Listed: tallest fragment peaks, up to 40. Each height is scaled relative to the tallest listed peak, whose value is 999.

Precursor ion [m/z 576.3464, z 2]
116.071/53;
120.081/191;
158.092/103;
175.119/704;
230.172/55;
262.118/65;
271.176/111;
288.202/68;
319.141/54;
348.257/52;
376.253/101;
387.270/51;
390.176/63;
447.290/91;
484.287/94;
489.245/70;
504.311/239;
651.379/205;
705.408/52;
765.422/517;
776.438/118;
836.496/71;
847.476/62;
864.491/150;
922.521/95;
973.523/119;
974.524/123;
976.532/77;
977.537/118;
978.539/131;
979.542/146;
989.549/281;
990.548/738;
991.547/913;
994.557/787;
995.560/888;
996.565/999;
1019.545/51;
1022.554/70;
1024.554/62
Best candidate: [TMTpro]-AAGFNVLR (prob. 99%)
Molecular formula: C46[13C]7H87N13[15N]2O13 | Calculated mass: 1150.6783 Da | Intensity explained: 34% | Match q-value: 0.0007 | Protein: Heat shock 70 kDa protein 14 (HSPA14, Q0VDF9) | Measured neutral mass: 1150.678 Da
Peak identities:
116.071/53 "?";
120.081/191 "imm. F";
158.092/103 "y1-NH3";
175.119/704 "y1";
230.172/55 "?";
262.118/65 "?";
271.176/111 "y2-NH3";
288.202/68 "y2";
319.141/54 "internal GFN";
348.257/52 "a1";
376.253/101 "b1";
387.270/51 "y3";
390.176/63 "internal AGFN";
447.290/91 "b2";
484.287/94 "y4-NH3";
489.245/70 "?";
504.311/239 "b3";
651.379/205 "b4";
705.408/52 "y6";
765.422/517 "b5";
776.438/118 "y7";
836.496/71 "a6";
847.476/62 "?";
864.491/150 "b6";
922.521/95 "?";
973.523/119 "?";
974.524/123 "?";
976.532/77 "?";
977.537/118 "?";
978.539/131 "?";
979.542/146 "?";
989.549/281 "?";
990.548/738 "?";
991.547/913 "?";
994.557/787 "?";
995.560/888 "?";
996.565/999 "?";
1019.545/51 "?";
1022.554/70 "?";
1024.554/62 "?"

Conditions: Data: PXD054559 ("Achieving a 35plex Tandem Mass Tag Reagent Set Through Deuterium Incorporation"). The sample is from Homo sapiens. Experimental condition: material: cells. Digestion: trypsin. Ion dissociation was performed by HCD.